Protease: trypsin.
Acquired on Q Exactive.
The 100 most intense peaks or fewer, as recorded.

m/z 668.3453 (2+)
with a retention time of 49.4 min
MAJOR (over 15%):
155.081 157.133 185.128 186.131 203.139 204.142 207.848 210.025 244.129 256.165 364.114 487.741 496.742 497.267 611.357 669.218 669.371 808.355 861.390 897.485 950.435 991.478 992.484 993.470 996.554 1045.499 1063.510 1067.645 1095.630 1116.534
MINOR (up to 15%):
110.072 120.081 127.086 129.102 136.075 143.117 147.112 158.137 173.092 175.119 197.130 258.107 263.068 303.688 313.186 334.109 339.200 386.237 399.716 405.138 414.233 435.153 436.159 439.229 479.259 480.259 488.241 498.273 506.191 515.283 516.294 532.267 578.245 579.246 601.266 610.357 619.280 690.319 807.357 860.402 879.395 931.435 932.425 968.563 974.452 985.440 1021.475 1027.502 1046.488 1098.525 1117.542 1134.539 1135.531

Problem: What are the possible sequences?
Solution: {"ALAGTTITM(+15.99)DAALA": 0.99}

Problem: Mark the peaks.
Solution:
157.133,a2
158.137,a2 13C
185.128,b2
186.131,b2 13C
203.139,y2
204.142,y2 13C
256.165,b3
258.107,internal DAA
313.186,b4
364.114,internal TM(+15.99)D
386.237,a5
414.233,b5
435.153,internal TM(+15.99)DA
497.267,b6-H2O
498.273,b6-H2O 13C
515.283,b6
610.357,b7-H2O
991.478,b10

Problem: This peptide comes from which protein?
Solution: Osmotically inducible protein OsmC (RAM_14980, A0A9R0U868), residues 131 to 144.

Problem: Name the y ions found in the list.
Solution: y2.